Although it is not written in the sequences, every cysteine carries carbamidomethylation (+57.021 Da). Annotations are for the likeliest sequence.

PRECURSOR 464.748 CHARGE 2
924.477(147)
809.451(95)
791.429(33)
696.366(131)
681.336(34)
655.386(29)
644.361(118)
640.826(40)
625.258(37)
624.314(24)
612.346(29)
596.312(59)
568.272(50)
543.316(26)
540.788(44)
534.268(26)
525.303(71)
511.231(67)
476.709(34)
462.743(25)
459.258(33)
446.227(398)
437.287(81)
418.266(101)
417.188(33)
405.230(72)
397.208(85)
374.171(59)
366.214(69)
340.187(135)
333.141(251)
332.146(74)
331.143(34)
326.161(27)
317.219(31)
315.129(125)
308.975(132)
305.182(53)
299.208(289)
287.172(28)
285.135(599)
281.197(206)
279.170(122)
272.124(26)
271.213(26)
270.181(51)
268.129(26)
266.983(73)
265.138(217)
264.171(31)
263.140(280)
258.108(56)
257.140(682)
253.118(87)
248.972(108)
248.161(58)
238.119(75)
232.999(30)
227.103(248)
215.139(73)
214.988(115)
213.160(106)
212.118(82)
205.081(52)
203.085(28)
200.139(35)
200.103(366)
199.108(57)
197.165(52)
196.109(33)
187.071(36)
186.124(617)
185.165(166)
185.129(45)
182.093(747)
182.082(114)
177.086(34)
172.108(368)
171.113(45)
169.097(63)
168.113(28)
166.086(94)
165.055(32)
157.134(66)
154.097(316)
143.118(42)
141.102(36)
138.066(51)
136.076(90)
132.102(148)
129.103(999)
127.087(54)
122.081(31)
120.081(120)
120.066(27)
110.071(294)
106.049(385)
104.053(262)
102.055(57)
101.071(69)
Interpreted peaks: 102.055 y1-H2O | 110.071 Imm-H | 120.066 y1 | 120.081 Imm-F | 248.161 y2 | 257.140 a2 | 285.135 b2 | 287.172 y3-H2O | 305.182 y3 | 418.266 y4 | 511.231 b4 | 624.314 b5 | 644.361 y6 | 681.336 b6 | 791.429 y7
Leading candidate: HFPELGKT
Chance of being right: 90%
Formula: C43H65N11O12
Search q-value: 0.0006
Protein's organism: Caenorhabditis elegans
Measured neutral mass: 927.481 Da

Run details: The biological material was derived from Caenorhabditis elegans. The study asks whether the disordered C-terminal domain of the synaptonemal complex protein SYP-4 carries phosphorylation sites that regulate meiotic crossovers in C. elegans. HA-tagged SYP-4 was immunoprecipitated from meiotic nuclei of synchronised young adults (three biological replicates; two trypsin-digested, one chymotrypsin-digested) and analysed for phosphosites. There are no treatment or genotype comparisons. The sample: strain: syp-4::ha(ie29); gfp::cosa-1(meIs8); genotype: HA-tagged SYP-4, GFP-tagged COSA-1; material: meiotic nuclei from germline; time: young adult (48 hours after L1); medium: peptone-enriched nematode growth medium with E. coli OP50; treatment: bait: anti-HA antibody (SYP-4::HA); extract: anti-HA immunoprecipitation, in-gel digestion. Digestion protease: chymotrypsin.